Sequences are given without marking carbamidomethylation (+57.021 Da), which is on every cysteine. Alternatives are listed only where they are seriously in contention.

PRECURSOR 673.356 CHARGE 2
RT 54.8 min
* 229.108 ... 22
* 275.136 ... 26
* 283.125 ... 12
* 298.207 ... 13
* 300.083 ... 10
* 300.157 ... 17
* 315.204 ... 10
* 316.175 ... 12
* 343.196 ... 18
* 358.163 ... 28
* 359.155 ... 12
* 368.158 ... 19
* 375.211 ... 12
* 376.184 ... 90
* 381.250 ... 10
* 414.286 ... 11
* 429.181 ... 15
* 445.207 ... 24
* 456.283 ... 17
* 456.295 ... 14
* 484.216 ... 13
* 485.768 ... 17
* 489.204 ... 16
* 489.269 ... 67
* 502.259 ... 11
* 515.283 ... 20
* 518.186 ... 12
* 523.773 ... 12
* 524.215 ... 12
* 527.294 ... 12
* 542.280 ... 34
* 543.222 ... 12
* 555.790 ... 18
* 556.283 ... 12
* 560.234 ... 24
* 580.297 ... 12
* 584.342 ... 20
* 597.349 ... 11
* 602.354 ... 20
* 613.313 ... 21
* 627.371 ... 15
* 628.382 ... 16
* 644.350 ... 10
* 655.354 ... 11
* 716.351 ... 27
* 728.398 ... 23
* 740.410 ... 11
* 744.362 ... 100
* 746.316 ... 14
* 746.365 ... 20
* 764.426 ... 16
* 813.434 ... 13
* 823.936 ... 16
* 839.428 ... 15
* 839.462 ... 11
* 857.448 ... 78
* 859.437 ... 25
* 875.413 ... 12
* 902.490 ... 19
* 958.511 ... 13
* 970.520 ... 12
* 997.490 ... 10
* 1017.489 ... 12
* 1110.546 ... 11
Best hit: AMLEDIAILTGAQ
Match probability: 0.99
Modifications: none; Calculated monoisotopic mass: 1344.6959 Da; Bonds covered: 4 of 12; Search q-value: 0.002; Protein: Chaperonin GroEL (groEL, B8H163); Species: Caulobacter vibrioides; Precursor neutral mass: 1344.697 Da; Specificity: one end was not made by the enzyme
Peak assignments:
ion	m/z
b7+	744.362
y4+	376.184
b8+	857.448
y5+	489.269
int LED	358.163
y3+	275.136
y6-H2O+	584.342
y6+	602.354
int DIA	300.157
int MLED	489.204
y4-NH3+	359.155

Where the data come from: In terms of species, the sample is from Caulobacter vibrioides NA1000. Conditions of this sample: strain: NA1000; medium: PYE. Proteins were cut into peptides with trypsin. Acquisition instrument: timsTOF Pro.